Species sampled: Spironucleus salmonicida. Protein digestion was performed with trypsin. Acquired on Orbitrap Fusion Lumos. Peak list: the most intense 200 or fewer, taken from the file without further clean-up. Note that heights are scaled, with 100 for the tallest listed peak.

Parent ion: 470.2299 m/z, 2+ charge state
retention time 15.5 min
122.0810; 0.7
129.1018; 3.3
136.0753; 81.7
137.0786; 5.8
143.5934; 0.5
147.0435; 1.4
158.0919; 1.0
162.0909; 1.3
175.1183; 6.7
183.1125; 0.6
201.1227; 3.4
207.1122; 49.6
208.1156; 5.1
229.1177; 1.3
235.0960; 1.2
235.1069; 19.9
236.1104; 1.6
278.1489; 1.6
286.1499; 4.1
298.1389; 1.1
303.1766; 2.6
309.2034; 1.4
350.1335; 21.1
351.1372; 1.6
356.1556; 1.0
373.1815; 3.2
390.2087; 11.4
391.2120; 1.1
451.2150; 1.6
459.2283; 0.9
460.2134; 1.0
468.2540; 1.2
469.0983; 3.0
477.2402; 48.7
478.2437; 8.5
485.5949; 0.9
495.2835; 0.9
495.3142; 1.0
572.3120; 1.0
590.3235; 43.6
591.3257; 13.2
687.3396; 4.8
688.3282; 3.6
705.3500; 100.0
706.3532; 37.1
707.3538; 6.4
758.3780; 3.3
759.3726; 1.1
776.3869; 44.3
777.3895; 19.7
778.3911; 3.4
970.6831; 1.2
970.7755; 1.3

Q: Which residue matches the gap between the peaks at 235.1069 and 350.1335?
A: The difference is 115.0266, which corresponds to aspartate (D), residue mass 115.0269.

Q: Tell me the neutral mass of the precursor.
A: (m/z − 1.00728) × 2 = 938.445 Da.

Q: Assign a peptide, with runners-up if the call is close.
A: YADLSSQR (near certain, 99%)

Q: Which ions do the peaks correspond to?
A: imm(Y) at 136.0753; imm(Y) iso1 at 137.0786; y1-NH3 at 158.0919; y1 at 175.1183; internal LS-H2O at 183.1125; internal LS at 201.1227; a2 at 207.1122; a2 iso1 at 208.1156; internal DL at 229.1177; b2 at 235.1069; b2 iso1 at 236.1104; y2-NH3 at 286.1499; y2 at 303.1766; b3 at 350.1335; b3 iso1 at 351.1372; y3-NH3 at 373.1815; y3 at 390.2087; y3 iso1 at 391.2120; y4-H2O at 459.2283; y4-NH3 at 460.2134; y4 at 477.2402; y4 iso1 at 478.2437; y5-H2O at 572.3120; y5 at 590.3235; y5 iso1 at 591.3257; y6-H2O at 687.3396; y6-NH3 at 688.3282; y6 at 705.3500; y6 iso1 at 706.3532; y6 iso2 at 707.3538; y7-H2O at 758.3780; y7 at 776.3869; y7 iso1 at 777.3895; y7 iso2 at 778.3911

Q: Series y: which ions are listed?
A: y1, y2, y3, y4, y5, y6 and y7.

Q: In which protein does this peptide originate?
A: arginine--tRNA ligase (SS50377_18688, V6LC91), residues 441 to 448.

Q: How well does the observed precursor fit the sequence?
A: Using the theoretical m/z of 470.2302, one obtains an error of -0.5 ppm.

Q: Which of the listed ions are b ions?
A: b2 and b3.